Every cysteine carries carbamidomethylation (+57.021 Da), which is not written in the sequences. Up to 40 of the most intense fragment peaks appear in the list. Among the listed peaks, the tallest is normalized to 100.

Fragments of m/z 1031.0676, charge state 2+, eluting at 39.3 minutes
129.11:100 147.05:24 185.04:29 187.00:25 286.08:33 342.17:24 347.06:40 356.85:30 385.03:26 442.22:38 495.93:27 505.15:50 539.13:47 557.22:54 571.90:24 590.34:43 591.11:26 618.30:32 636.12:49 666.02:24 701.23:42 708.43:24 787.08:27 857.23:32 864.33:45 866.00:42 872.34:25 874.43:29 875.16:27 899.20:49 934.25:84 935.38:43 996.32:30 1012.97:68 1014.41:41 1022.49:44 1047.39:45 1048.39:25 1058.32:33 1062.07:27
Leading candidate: ISLKDTENIIANLMGTLSK
Confidence: 99%
Lower-ranked matches: none in contention
Modified residues: none | Chemical formula: C89H157N23O30S | Matched intensity: 43% | Bond coverage: 9 of 18 | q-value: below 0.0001 | Protein: Uncharacterized protein CG7065 (CG7065, Q7YZA2) | Location: 1043-1061 | Species: Drosophila melanogaster | Residues the ladder does not order: I1-L3, T6-I9, A11-L13, G15-T16, L17-S18
Peak identities: 147.05 (y1), 347.06 (y3), 505.15 (y5), 636.12 (y6), 934.25 (y9), 1047.39 (y10), 874.43 (y16++), 442.22 (b4), 557.22 (b5), 1014.41 (b9), 571.90 (y11-H2O++), 539.13 (b5-H2O), 996.32 (b9-H2O), 286.08 (a3), 935.38 (y9 13C), 1048.39 (y10 13C)

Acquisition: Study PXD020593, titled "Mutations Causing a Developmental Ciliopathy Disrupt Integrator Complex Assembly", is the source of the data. Species in the dataset: Drosophila melanogaster and Homo sapiens. Sample details: strain: S2. Digestion enzyme: trypsin. Instrument for these spectra: Orbitrap Fusion. MS2 resolution: low (0.5 m/z tolerance).